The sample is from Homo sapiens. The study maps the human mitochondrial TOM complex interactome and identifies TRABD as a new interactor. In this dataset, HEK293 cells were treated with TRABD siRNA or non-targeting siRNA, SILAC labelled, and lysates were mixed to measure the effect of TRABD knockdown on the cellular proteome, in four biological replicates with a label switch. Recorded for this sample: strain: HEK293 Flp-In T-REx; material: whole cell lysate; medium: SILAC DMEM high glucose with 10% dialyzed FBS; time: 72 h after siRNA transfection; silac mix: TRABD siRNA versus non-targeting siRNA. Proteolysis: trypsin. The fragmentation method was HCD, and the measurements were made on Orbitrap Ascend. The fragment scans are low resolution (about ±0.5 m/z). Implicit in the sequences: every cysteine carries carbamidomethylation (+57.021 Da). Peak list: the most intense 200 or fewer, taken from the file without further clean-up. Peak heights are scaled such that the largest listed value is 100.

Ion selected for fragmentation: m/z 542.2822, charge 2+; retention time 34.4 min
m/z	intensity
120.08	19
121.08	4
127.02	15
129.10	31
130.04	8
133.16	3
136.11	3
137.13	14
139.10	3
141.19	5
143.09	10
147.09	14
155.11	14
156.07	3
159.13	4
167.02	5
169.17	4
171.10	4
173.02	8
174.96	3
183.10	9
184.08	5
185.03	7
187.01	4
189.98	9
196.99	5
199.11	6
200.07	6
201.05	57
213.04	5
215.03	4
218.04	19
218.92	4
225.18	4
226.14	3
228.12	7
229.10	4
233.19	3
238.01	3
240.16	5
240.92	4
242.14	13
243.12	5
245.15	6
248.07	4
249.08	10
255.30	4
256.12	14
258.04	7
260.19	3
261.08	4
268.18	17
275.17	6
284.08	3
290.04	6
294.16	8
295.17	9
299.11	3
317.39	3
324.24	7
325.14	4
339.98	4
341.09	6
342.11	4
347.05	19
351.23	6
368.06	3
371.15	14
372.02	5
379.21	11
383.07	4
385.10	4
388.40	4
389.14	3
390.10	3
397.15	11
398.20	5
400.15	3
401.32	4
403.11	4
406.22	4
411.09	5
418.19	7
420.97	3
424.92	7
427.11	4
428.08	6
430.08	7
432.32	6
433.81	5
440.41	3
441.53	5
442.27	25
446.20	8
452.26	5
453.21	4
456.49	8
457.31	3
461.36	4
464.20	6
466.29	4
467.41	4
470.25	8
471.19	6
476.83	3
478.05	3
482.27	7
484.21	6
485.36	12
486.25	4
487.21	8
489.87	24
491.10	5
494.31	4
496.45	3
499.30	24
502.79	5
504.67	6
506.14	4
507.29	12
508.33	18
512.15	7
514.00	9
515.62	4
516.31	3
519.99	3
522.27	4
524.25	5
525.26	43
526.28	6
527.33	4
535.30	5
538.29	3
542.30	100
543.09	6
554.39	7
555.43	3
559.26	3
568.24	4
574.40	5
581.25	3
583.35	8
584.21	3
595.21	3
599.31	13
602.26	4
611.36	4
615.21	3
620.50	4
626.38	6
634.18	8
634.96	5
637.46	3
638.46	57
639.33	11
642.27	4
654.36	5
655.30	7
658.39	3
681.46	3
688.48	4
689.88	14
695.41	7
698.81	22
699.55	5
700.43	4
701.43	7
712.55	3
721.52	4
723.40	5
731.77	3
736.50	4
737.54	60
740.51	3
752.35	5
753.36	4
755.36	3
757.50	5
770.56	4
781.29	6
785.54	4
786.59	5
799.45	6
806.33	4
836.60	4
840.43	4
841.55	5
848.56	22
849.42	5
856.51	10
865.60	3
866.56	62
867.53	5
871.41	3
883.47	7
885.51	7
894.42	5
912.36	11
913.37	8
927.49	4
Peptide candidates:
  GCEVIQEIK[Label:13C(6)15N(2)] (0.99)
Precursor mass error: -2.1 ppm | Backbone bonds with an ion: 7 of 8 | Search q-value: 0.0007 | Protein: RNA-binding protein RO60 (RO60, P10155) | Measured neutral mass: 1082.550 Da | Order not fixed by the main ion series: G1-C2
Fragment assignments: y1-H2O at 137.13, y1 at 155.11, a2 at 189.98, b2-H2O at 200.07, b2 at 218.04, y2 at 268.18, b3 at 347.05, y3-H2O at 379.21, y3 at 397.15, b4 at 446.20, y4-H2O at 507.29, y4 at 525.26, y4 M+1 at 526.28, b5 at 559.26, y5 at 638.46, y5 M+1 at 639.33, y6 at 737.54, y7 at 866.56, y7 M+1 at 867.53, b8-NH3 at 912.36, b8-NH3 M+1 at 913.37